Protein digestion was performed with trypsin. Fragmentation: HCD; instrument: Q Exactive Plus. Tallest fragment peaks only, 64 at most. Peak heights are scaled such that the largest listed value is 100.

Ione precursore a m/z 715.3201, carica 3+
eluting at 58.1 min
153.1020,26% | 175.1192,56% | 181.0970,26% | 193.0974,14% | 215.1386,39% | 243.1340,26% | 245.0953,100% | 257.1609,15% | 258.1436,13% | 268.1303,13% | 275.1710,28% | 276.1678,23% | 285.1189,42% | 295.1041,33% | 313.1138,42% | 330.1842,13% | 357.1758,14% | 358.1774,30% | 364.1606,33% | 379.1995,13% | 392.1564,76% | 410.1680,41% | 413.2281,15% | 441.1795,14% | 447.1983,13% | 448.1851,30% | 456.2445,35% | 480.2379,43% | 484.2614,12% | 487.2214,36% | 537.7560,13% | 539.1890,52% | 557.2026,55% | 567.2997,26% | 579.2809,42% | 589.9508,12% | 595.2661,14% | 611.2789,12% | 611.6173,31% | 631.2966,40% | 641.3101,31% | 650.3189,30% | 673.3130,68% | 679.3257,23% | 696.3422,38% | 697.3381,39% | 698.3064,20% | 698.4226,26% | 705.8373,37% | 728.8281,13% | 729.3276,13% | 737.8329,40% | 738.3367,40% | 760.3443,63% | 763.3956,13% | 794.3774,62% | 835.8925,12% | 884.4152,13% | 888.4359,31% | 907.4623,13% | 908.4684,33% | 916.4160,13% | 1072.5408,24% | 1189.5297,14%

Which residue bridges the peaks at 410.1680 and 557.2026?
Subtraction gives 147.0346, which matches the residue mass of methionine (M) with oxidation (147.0354).

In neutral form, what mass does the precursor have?
Evaluating 3 × (m/z − 1.00728) gives 2142.938 Da.

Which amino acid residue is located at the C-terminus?
That is arginine (R).

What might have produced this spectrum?
(-17.03)-QGGSPM(+15.99)IEGVDDAKEM(+15.99)AHTR - 0.99

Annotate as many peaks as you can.
175.12	y(1)
215.14	int(IE-CO)
243.13	int(IE)
245.10	int(PM(+15.99))
258.14	int(KE)
276.17	y(2)
285.12	a(4)
295.10	b(4)-H2O
313.11	b(4)
358.18	int(PM(+15.99)I)
392.16	b(5)-H2O
410.17	b(5)
413.23	y(3)
480.24	y(8)++
484.26	y(4)
487.22	int(PM(+15.99)IE)
537.76	y(9)++
539.19	b(6)-H2O
557.20	b(6)
567.30	y(5)-CH4SO
595.27	y(10)++
631.30	y(5)
641.31	y(12)-CH4SO++
673.31	y(12)++
696.34	y(6)-CH4SO
705.84	y(13)-CH4SO++
728.83	y(13)-H2O++
729.33	y(13)-NH3++
737.83	y(13)++
738.34	y(13)++ iso1
760.34	y(6)
794.38	y(14)++
884.42	y(16)-CH4SO++
888.44	y(7)
916.42	y(16)++
1189.53	y(10)

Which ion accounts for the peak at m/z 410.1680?
The ion at m/z 410.1680 is b(5), corresponding to the first 5 residues (QGGSP), charge 1+.

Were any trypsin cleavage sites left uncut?
n = 1; after K14.

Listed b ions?
b4, b5 and b6.